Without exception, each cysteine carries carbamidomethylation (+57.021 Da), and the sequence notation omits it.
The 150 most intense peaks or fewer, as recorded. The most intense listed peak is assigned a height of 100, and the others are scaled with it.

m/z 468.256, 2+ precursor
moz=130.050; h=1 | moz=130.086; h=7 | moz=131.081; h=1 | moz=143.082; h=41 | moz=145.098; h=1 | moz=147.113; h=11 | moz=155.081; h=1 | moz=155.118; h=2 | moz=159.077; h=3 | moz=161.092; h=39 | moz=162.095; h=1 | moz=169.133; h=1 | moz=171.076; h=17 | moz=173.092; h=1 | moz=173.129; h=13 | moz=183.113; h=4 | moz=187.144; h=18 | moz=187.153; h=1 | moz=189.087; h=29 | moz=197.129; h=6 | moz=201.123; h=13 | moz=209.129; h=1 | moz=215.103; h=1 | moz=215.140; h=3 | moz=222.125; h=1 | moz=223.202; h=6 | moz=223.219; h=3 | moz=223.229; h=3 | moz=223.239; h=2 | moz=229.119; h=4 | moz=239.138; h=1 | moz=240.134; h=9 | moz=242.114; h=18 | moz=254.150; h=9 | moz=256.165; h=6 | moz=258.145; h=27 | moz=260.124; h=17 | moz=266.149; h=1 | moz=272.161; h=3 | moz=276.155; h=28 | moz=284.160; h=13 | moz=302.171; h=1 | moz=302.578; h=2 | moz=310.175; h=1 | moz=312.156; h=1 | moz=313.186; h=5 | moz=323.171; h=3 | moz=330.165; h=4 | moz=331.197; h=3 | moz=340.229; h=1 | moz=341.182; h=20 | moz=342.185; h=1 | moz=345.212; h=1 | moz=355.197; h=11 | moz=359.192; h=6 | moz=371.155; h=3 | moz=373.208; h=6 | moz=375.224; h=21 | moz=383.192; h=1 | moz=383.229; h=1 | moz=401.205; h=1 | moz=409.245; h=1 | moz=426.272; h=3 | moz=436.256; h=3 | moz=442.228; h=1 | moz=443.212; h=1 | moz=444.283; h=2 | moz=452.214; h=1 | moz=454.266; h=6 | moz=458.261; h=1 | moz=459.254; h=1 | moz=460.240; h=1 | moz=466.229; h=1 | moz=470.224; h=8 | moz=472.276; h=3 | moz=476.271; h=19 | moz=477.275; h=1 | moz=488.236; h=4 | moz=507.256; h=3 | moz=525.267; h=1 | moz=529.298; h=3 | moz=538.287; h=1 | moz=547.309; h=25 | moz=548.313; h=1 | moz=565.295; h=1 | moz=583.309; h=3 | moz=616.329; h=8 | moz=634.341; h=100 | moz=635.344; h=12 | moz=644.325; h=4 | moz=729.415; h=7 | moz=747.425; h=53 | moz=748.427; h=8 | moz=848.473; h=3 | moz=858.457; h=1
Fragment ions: 147.113 (y1+); 276.155 (y2+); 375.224 (y3+); 476.271 (y4+); 547.309 (y5+); 634.341 (y6+); 747.425 (y7+); 848.473 (y8+); 189.087 (b2+); 302.171 (b3+); 460.240 (b5+); 130.086 (y1-NH3+); 258.145 (y2-H2O+); 458.261 (y4-H2O+); 529.298 (y5-H2O+); 616.329 (y6-H2O+); 729.415 (y7-H2O+); 171.076 (b2-H2O+); 284.160 (b3-H2O+); 442.228 (b5-H2O+); 161.092 (a2+); 459.254 (precursor-H2O++); 131.081 (int SA-CO); 145.098 (int AT-CO); 155.081 (int AT-H2O); 159.077 (int SA); 173.092 (int AT); 173.129 (int LS-CO); 183.113 (int LS-H2O); 187.144 (int TL-CO); 197.129 (int TL-H2O); 201.123 (int LS); 215.140 (int TL); 229.119 (int VE); 242.114 (int SAT-H2O); 254.150 (int LSA-H2O); 260.124 (int SAT); 272.161 (int LSA); 312.156 (int TVE-H2O); 330.165 (int TVE); 359.192 (int SATV); 373.208 (int TLSA); 401.205 (int ATVE); 162.095 (a2+ iso1); 477.275 (y4+ iso1); 548.313 (y5+ iso1); 635.344 (y6+ iso1); 748.427 (y7+ iso1)
Call: STLSATVEK [very high, 99%]
Chemical formula: C39H70N10O16 | Share of listed intensity explained: 76% | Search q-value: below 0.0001 | Order not fixed by the main ion series: none

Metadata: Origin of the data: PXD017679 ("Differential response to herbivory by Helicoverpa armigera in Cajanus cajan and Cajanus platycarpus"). Taxonomy: Cajanus cajan. Conditions of this sample: material: leaf. Protease: trypsin. Acquisition instrument: Q Exactive HF.